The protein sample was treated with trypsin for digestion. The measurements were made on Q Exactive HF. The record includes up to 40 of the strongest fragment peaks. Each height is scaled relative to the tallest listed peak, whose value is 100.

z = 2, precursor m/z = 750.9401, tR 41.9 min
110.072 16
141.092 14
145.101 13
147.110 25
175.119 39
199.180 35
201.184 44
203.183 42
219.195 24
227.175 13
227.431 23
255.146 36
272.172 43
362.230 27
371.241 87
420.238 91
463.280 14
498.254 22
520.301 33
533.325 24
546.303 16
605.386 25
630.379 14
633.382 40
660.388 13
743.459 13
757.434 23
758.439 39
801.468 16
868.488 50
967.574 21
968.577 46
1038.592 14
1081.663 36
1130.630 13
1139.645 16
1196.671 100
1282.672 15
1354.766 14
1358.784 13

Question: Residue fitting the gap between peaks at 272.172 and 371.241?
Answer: The distance between the peaks is 99.069, which fits the residue mass of valine (V), 99.068.

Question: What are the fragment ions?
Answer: 371.241 y3 | 868.488 y8 | 272.172 y2 | 633.382 b4 | 175.119 y1 | 255.146 y2-NH3 | 520.301 b3 | 362.230 b1 | 498.254 internal PAITD | 1139.645 y11 | 801.468 b6 | 463.280 b2 | 1038.592 y10 | 1130.630 b9

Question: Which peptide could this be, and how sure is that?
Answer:
1) (+304.21)-GTGLPAITDVPR: 99%

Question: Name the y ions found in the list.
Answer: y1, y2, y3, y8, y10 and y11.

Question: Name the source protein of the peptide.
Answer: Runt-related transcription factor 2 (RUNX2, A0A452ETE4), residues 390 to 401; it is shared, with other genes numbering 2.

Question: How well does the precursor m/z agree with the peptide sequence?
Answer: With a calculated m/z of 750.9380, the error comes to +2.8 ppm.